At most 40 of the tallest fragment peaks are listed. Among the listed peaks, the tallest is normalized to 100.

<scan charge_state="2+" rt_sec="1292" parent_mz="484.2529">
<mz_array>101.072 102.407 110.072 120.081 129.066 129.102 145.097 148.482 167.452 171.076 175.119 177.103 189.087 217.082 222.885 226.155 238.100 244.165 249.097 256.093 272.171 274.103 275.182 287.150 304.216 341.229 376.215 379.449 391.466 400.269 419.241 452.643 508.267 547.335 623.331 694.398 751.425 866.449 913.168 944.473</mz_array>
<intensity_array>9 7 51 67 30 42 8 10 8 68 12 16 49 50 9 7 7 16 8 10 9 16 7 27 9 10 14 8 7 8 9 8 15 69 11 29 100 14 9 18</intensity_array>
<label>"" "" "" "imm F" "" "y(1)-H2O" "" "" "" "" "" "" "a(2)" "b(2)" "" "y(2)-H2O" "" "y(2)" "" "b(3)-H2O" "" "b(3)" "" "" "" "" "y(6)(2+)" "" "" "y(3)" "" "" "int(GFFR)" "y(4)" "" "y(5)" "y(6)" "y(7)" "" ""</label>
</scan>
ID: TDGFFRPK
Conf.: 99%
Explained intensity: 57%
Cleavages seen: 6 of 7
Taxon: Homo sapiens
Precursor neutral mass: 966.491 Da
Residues whose order the peaks leave open: P7-K8

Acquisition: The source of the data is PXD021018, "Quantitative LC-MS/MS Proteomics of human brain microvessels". The origin of the sample is Homo sapiens. Enzyme used for proteolysis: trypsin. Peptides were fragmented with HCD and the spectra were recorded on Q Exactive HF.